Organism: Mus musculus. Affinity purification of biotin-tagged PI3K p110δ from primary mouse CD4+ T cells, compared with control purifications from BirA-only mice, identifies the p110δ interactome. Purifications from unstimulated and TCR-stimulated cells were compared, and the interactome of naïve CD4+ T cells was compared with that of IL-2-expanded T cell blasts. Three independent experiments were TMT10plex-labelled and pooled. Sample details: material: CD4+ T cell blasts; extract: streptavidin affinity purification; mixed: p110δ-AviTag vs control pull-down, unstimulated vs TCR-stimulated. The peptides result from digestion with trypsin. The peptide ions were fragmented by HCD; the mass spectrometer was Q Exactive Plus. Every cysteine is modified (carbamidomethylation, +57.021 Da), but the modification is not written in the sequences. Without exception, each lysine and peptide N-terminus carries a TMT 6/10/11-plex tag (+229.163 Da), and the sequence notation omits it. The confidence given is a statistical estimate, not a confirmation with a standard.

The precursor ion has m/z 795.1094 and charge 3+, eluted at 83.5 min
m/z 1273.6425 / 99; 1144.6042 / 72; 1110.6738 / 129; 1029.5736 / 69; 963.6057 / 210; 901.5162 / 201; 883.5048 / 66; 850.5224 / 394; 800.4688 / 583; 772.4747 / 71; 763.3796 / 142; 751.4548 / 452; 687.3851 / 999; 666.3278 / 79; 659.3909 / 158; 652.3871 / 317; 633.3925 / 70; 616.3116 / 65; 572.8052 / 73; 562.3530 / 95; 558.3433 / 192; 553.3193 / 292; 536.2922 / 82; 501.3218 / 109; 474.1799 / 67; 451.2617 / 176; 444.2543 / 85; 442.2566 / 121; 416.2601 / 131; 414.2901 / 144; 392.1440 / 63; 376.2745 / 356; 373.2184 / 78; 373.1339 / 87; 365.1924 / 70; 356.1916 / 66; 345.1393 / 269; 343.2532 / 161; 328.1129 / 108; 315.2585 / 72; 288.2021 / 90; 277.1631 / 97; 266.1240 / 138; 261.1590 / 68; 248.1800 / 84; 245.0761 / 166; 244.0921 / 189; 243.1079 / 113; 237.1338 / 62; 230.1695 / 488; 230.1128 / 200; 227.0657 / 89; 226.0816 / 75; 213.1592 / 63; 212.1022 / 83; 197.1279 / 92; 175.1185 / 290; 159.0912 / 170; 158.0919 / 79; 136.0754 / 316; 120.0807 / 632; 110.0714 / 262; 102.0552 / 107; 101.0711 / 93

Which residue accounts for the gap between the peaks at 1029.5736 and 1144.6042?
Gap 115.0306: aspartate (D), residue mass 115.0269.

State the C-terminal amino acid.
R = arginine.

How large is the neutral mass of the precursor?
The value is 2382.306 Da, the product of (m/z − 1.00728) and 3.

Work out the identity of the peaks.
175.1185 [y1 +R], 288.2021 [y2 +I], 416.2601 [y3 +Q], 553.3193 [y4 +H], 277.1631 [y4^2], 652.3871 [y5 +V], 751.4548 [y6 +V], 850.5224 [y7 +V], 963.6057 [y8 +L], 1110.6738 [y9 +F], 343.2532 [b1 +L], 414.2901 [b2 +A], 501.3218 [b3 +S], 558.3433 [b4 +G], 687.3851 [b5 +E], 800.4688 [b6 +I], 901.5162 [b7 +T], 1029.5736 [b8 +Q], 1144.6042 [b9 +D], 1273.6425 [b10 +E], 158.0919 [y1-17], 536.2922 [y4-17], 883.5048 [b7-18], 315.2585 [a1], 659.3909 [a5], 772.4747 [a6], 212.1022 [internal TQ-18], 213.1592 [internal LV], 227.0657 [internal DE-18], 230.1128 [internal TQ], 237.1338 [internal VH], 244.0921 [internal QD], 245.0761 [internal DE], 261.1590 [internal FL], 266.1240 [internal HQ], 345.1393 [internal TQD], 365.1924 [internal VHQ], 373.1339 [internal QDE], 392.1440 [internal DEF], 474.1799 [internal TQDE], 101.0711 [Q immonium], 102.0552 [E immonium], 110.0714 [H immonium], 120.0807 [F immonium], 230.1695 [whole tag]

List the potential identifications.
LASGEITQDEFLVVVHQIR, 99%